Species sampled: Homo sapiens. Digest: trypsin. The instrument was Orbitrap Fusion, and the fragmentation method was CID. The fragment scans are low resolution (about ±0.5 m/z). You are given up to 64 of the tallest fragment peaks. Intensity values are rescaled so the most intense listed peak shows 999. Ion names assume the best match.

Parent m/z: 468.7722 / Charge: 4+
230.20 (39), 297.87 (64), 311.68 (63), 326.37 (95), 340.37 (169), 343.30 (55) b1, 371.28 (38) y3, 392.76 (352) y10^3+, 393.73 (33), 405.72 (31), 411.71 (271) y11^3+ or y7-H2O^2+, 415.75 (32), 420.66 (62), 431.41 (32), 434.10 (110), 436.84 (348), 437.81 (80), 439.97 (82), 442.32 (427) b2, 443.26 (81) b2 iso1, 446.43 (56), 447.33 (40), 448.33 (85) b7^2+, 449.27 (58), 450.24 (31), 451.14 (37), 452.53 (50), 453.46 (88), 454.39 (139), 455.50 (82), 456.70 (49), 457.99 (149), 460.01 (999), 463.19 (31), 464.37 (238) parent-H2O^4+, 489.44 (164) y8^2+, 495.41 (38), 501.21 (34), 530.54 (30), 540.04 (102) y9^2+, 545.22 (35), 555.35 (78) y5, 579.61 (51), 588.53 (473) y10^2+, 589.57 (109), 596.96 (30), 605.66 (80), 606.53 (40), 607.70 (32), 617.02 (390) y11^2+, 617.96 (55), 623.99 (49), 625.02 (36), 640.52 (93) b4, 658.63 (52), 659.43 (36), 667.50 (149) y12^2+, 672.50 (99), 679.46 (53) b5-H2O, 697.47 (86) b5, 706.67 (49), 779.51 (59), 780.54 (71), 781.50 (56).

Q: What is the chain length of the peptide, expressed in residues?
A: Residues: 15.

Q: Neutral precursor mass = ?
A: By the relation M = (m/z − 1.00728) × 4, M is 1871.060 Da.

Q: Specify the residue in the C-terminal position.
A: R = arginine.

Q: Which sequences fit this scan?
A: (+229.16)-LVPTGPTHREPSPVR
P(correct): 99%